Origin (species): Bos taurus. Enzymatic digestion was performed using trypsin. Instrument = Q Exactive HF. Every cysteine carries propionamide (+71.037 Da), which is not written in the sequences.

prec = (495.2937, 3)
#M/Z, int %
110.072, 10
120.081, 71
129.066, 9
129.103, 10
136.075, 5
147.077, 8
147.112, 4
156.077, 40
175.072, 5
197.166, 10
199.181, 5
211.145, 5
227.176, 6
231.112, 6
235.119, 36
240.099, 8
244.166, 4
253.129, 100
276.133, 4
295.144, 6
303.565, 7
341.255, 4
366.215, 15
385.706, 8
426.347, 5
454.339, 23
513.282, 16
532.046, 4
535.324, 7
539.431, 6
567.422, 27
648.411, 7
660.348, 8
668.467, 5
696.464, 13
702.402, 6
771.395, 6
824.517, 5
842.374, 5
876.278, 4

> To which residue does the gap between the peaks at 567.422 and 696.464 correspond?
Spacing 129.042 -> glutamate (E), residue mass 129.043.

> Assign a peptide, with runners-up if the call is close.
KVLLLEQFFLPH [confident]

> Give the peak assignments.
110.072  imm H
120.081  imm F
156.077  y1
199.181  internal LL-CO
211.145  b2-NH3
227.176  internal LL
235.119  y2-H2O
253.129  y2
276.133  internal QF
295.144  internal FF
341.255  b3
366.215  y3
454.339  b4
513.282  y4
539.431  a5
567.422  b5
660.348  y5
668.467  a6
696.464  b6
824.517  b7

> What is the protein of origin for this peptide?
Peroxisomal sarcosine oxidase (PIPOX, Q29RU9), residues 32 to 43.

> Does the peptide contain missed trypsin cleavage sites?
Cleavage was missed after K1, for a total of 1.